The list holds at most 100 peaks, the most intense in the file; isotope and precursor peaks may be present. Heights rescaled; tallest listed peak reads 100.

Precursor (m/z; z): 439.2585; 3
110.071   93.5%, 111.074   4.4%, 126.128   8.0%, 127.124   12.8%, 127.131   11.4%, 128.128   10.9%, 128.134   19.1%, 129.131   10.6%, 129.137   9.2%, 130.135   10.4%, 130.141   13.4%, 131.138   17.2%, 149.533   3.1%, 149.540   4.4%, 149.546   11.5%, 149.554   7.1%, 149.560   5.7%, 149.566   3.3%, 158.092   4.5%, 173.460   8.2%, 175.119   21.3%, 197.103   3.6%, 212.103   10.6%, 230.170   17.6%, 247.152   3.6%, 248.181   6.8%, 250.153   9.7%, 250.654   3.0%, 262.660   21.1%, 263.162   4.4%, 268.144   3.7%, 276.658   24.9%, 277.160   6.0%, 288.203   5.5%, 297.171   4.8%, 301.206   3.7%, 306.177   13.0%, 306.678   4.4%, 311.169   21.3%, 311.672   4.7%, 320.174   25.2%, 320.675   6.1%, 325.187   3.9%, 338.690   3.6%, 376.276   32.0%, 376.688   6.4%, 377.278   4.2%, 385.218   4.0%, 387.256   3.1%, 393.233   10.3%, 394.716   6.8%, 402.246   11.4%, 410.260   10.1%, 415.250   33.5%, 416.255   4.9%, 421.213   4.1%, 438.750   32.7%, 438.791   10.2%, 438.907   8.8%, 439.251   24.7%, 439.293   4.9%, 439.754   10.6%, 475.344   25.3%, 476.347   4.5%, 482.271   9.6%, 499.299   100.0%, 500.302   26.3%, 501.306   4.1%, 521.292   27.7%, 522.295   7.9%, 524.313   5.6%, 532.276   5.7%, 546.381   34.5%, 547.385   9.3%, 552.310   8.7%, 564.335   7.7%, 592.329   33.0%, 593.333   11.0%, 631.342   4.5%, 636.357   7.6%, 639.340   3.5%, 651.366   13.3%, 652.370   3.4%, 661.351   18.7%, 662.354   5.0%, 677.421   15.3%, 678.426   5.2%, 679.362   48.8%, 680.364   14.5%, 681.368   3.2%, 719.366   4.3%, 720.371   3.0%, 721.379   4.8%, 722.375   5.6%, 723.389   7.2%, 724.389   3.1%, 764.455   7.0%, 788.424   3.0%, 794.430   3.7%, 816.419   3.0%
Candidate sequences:
  (+229.16)-ANHSMAVK(+229.16) (confidence 99%)
Mods: a TMT 6/10/11-plex tag on the N-terminus and a TMT 6/10/11-plex tag on K8; Chemical formula: C51[13C]8H100N14[15N]2O15S; Precursor error: +4.0 ppm; Matched intensity: 44%; Backbone bonds with an ion: 7 of 7; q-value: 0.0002; Protein match: Testis-expressed protein 30 (TEX30, Q5JUR7); Position in protein: 190-197; Taxon: Homo sapiens; Neutral mass: 1314.754 Da
Fragment ions: imm. H at 110.071; imm. H iso1 at 111.074; tag reporter at 126.128; tag reporter at 127.124; tag reporter at 127.131; tag reporter at 128.128; tag reporter at 128.134; tag reporter at 129.131; tag reporter at 129.137; tag reporter at 130.135; tag reporter at 130.141; tag reporter at 131.138; intact tag at 230.170; b(3)-NH3^2 at 268.144; b(3)^2 at 276.658; b(3)^2 iso1 at 277.160; b(1) at 301.206; b(4)-H2O^2 at 311.169; b(4)-H2O^2 iso1 at 311.672; b(4)^2 at 320.174; b(4)^2 iso1 at 320.675; y(1) at 376.276; b(5)-H2O^2 at 376.688; y(1) iso1 at 377.278; a(2) at 387.256; b(2) at 415.250; b(2) iso1 at 416.255; b(6)^2 at 421.213; y(2) at 475.344; y(2) iso1 at 476.347; a(3) at 524.313; y(3) at 546.381; y(3) iso1 at 547.385; b(3) at 552.310; b(4) at 639.340; y(4) at 677.421; y(4) iso1 at 678.426; y(5) at 764.455

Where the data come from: The sample was sourced from Homo sapiens. Experimental condition: material: sperm from semen; clinical group: normal. Digestion of the proteins employed trypsin. The instrument was Orbitrap Fusion, and the fragmentation method was HCD.